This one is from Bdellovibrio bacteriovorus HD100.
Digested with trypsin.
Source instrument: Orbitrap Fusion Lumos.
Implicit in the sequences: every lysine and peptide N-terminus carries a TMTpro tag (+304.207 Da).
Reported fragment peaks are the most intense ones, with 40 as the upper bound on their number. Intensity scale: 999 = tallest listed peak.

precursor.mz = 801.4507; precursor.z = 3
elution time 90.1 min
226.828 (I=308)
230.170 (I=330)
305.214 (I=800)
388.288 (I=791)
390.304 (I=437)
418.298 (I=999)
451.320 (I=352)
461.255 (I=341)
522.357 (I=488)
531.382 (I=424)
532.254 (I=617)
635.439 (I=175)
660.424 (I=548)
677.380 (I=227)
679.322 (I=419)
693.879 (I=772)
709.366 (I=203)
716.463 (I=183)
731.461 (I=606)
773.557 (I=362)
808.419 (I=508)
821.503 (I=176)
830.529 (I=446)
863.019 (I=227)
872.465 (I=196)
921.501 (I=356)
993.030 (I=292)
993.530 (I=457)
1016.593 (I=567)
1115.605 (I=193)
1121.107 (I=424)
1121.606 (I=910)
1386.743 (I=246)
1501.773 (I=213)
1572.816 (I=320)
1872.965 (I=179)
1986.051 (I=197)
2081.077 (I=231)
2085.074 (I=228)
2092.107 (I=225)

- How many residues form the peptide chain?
  15 amino acid residues.

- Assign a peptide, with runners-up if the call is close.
  IIEAVADQFKFPMER
Certainty: 0.99
Also possible: n/a

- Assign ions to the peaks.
  305.21 tag ion; 390.30 a1; 418.30 b1; 531.38 b2; 532.25 y4; 660.42 b3; 679.32 y5; 693.88 y8(2+); 731.46 b4; 830.53 b5; 993.03 y14(2+); 993.53 y14(2+) iso1; 1016.59 b7; 1386.74 y8; 1501.77 y9; 1572.82 y10

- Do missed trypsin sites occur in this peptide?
  1, located after K10.

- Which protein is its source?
  Beta-ketoacyl-[acyl-carrier-protein] synthase III (fabH, A0A150WE27), residues 264 to 278.

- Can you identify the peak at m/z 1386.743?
  The ion observed at m/z 1386.743 is y8. It represents the last 8 residues (QFKFPMER), charge 1+.

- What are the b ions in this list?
  b1, b2, b3, b4, b5 and b7.